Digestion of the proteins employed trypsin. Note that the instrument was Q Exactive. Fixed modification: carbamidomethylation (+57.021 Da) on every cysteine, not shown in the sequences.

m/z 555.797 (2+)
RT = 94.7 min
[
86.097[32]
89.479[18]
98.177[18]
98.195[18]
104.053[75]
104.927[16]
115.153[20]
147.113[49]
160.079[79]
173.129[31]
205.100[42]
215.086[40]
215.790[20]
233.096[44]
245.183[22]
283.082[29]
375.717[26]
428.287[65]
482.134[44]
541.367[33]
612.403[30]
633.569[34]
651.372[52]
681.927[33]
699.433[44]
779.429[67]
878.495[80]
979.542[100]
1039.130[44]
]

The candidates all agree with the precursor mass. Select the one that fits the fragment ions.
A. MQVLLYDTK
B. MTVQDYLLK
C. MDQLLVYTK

B = MTVQDYLLK.

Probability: 0.99
Fragment assignments:
86.097  imm L/I
104.053  imm M
147.113  y1
205.100  a2
215.086  b2-H2O
233.096  b2
651.372  y5
779.429  y6
878.495  y7
979.542  y8